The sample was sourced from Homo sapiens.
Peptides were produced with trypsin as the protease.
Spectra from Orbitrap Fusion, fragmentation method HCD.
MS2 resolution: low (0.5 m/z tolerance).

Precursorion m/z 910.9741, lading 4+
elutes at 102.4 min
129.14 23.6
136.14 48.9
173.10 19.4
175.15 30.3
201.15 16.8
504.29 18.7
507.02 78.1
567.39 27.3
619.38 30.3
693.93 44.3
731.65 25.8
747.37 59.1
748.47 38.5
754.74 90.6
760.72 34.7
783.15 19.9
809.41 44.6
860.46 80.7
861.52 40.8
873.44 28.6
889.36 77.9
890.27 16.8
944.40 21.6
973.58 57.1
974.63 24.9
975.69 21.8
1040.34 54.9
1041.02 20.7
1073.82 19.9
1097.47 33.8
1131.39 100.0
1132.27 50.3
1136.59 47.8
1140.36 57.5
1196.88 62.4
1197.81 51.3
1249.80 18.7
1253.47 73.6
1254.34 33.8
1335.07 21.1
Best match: AMHGELQKAILELHYSQELSLLYLLQDDVDR (prob. 0.90)
PTMs: none; Chemical formula: C162H258N42O51S; Theoretical neutral mass: 3639.8607 Da; Mass error: +1.8 ppm; Taxon: Homo sapiens; Precursor neutral mass: 3639.867 Da
Assignments:
mz,ion
860.46,y7
1253.47,b22(2+)
1196.88,b21(2+)
747.37,y6
1140.36,b20(2+)
973.58,y8
1040.34,b18(2+)
136.14,Y immonium
1136.59,y9
693.93,b18(3+)
861.52,y7+i
760.72,b20(3+)
175.15,y1
619.38,y5
731.65,b19(3+)
974.63,y8+i
1335.07,b23(2+)
504.29,y4
1249.80,y10